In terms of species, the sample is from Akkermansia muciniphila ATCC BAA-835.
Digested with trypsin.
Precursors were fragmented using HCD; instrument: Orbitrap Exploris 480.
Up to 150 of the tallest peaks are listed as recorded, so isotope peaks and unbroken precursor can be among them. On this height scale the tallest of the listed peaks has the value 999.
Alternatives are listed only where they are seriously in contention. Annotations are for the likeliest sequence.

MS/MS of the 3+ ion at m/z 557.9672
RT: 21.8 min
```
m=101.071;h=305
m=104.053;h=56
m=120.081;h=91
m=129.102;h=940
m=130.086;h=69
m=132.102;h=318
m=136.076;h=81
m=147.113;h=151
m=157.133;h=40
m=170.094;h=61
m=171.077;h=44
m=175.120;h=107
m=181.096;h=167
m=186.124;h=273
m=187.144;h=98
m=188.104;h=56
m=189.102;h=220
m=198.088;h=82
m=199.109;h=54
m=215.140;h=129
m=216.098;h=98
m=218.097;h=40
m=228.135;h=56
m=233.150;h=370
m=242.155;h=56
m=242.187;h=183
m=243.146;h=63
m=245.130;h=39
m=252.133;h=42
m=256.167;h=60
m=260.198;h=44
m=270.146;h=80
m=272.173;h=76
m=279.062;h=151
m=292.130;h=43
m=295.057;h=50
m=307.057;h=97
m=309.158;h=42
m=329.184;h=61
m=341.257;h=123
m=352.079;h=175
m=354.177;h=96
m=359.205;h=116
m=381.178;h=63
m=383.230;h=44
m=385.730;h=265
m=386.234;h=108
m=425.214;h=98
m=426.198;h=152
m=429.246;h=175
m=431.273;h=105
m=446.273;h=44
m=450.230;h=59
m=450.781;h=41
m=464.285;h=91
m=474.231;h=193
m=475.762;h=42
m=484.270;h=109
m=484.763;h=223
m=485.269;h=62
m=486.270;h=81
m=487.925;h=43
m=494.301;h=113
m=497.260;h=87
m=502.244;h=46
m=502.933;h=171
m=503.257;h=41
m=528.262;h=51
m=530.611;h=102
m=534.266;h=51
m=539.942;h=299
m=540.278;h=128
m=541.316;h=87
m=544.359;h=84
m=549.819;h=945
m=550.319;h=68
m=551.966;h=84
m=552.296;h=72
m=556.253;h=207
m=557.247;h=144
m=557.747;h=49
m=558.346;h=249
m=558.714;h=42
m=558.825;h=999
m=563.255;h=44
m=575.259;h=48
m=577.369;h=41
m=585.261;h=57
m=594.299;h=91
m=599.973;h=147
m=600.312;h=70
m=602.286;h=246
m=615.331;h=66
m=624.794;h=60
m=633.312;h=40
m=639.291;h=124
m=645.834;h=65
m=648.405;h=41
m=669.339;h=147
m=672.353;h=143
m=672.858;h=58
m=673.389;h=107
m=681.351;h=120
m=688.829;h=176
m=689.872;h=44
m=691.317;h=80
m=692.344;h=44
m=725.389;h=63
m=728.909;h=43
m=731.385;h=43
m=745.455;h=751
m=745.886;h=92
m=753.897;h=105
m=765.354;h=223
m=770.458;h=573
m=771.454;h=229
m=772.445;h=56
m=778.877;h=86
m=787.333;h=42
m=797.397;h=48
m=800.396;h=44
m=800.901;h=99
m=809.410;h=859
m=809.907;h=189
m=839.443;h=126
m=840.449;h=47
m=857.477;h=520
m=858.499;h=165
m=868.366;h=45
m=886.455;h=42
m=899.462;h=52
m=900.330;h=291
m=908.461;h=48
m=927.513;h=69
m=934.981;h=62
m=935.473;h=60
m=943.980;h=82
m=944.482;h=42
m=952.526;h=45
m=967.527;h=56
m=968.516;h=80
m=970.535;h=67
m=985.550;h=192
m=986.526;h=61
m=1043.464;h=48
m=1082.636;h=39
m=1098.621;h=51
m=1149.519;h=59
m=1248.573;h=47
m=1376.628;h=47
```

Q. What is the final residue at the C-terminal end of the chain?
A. R, that is, arginine.

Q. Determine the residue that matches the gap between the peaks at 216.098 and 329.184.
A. Delta = 113.086; match: leucine or isoleucine (L/I) (residue mass 113.084).

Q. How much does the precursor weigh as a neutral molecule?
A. With 1.00728 as the proton mass, (m/z − 1.00728) × 3 = 1670.880 Da.

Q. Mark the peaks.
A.
| m/z | ion |
|---|---|
| 175.120 | y1+ +R |
| 431.273 | y3+ +QK |
| 544.359 | y4+ +I |
| 673.389 | y5+ +E |
| 770.458 | y6+ +P |
| 385.730 | y6++ |
| 857.477 | y7+ +S |
| 429.246 | y7++ |
| 985.550 | y8+ +Q |
| 1098.621 | y9+ +L |
| 549.819 | y9++ |
| 615.331 | y10++ +M |
| 672.353 | y11++ +N |
| 728.909 | y12++ +I |
| 486.270 | y12+++ |
| 216.098 | b2+ +QS |
| 329.184 | b3+ +I |
| 967.527 | y8-H2O+ |
| 968.516 | y8-NH3+ |
| 484.270 | y8-H2O++ |
| 484.763 | y8-NH3++ |
| 198.088 | b2-H2O+ |
| 425.214 | b4-H2O+ |
| 426.198 | b4-NH3+ |
| 556.253 | b5-H2O+ |
| 669.339 | b6-H2O+ |
| 797.397 | b7-H2O+ |
| 101.071 | a1+ |
| 188.104 | a2+ |
| 551.966 | precursor-H2O+++ |
| 104.053 | immonium M |
| 386.234 | y6++ 13C |
| 485.269 | y8-NH3++ 13C |
| 550.319 | y9++ 13C |
| 552.296 | precursor-H2O+++ 13C |
| 672.858 | y11++ 13C |

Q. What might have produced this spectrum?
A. {"QSINMLQSPEIQKR": 0.99}
Likely co-fragmented peptide: EGGKPAIGFLK, 2+, precursor 558.83. Ions: y1+ 147.113, y2+ 260.198, y4+ 464.285, b6+ 540.278, y5+ 577.369, y6+ 648.405, b10+ 970.535